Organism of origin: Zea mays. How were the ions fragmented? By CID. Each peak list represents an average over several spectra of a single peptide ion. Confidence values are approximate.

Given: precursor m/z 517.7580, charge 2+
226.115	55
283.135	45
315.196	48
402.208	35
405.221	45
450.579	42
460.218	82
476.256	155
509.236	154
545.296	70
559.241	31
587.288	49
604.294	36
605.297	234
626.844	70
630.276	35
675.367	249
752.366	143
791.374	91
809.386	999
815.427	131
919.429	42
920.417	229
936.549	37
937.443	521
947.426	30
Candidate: PQGFEAVMR (very strong, 99%)
Modifications: none
Molecular formula: C45H71N13O13S
Theoretical neutral mass: 1033.5015 Da
Intensity explained: 80%
Order not fixed by the main ion series: V7-R9
Peak assignments:
809.386: y7
937.443: y8
605.297: y5
920.417: y8-NH3
476.256: y4
509.236: precursor-NH3++
752.366: y6
791.374: y7-H2O
460.218: y8-H2O++
226.115: b2
587.288: y5-H2O
283.135: b3
405.221: y3
919.429: y8-H2O
630.276: b6
559.241: b5